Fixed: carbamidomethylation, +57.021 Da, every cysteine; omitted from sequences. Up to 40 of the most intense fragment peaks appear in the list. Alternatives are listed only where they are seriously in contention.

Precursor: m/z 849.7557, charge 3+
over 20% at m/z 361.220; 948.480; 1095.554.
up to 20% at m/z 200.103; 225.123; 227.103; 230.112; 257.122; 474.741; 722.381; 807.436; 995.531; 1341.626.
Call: EQLHSLVTQAVDMFPEFVDSVR
Probability correct: 0.90
Could also be: none in contention
Mods: none; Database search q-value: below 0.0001; Order taken from the database: E1-V7, T8-V11, D12-M13, P15-E16, F17-D19, S20-R22
What each peak is: 361.220 y3, 722.381 y6, 948.480 y8, 474.741 y8 2+, 1095.554 y9, 1341.626 y11, 807.436 b7, 230.112 a2, 200.103 int(QA), 227.103 int(PE)

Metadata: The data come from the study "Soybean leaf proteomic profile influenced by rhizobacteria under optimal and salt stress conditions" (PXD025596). Origin (species): Glycine max. Soybean seeds were inoculated with the rhizobacteria Rhizobium sp. SL42, Hydrogenophaga sp. SL48, or both, with or without Bradyrhizobium japonicum, and grown under optimal or 150 mM NaCl conditions. Leaf proteomes were compared between inoculated and control plants to study growth promotion and salt stress responses. Sample conditions: material: leaf; setting: growth chamber, vermiculite; time: 28 days after planting. Peptides were produced with trypsin as the protease. Source instrument: Q Exactive HF.